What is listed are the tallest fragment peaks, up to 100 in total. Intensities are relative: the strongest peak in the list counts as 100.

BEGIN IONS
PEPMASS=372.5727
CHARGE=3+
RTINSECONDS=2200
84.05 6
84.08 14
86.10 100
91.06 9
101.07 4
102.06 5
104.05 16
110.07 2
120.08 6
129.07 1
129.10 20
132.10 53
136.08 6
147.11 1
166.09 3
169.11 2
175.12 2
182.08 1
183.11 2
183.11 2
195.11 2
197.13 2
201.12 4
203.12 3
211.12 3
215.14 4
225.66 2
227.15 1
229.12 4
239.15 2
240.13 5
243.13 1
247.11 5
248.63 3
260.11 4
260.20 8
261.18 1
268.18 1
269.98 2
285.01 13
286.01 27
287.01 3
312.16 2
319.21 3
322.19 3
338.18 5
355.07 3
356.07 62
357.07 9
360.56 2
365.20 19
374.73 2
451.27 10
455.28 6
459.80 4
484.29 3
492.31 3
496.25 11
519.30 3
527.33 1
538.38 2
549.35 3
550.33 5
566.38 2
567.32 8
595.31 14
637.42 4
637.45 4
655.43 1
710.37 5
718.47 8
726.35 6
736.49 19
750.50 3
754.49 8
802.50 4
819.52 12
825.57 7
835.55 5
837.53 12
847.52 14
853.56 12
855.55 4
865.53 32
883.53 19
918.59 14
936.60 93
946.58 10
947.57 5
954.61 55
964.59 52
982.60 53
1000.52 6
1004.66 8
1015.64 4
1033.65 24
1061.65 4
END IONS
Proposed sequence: KRIPAVIYR, probability 90%
Modifications: none; Theoretical neutral mass: 1114.6975 Da; Precursor mass error: -1.1 ppm; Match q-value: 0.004; Protein: Phosphatidylinositol-3,5-bisphosphate 3-phosphatase MTMR3 (MTMR3, Q13615); Location: 216-224; Observed mass: 1114.696 Da
Peaks accounted for: 84.08 -> imm K-NH3, 86.10 -> imm L/I, 136.08 -> imm Y, 175.12 -> y(1), 268.18 -> b(2)-NH3, 338.18 -> y(2), 451.27 -> y(3), 538.38 -> a(5), 549.35 -> b(5)-NH3, 550.33 -> y(4), 566.38 -> b(5)
Further peaks fit a co-eluting peptide: ARHMVMQKL (3+), giving 132.10 -> y(1), 260.20 -> y(2), 365.20 -> b(3), 496.25 -> b(4), 519.30 -> y(4), 595.31 -> b(5), 726.35 -> b(6)

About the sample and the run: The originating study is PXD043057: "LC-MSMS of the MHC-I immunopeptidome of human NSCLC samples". Biological source: Homo sapiens. The sample: material: lung tumor tissue; clinical group: non-small cell lung carcinoma; extract: MHC class I immunoprecipitation (W6/32), eluted peptides. Protease: none. Measurements were performed with orbitrap as the instrument.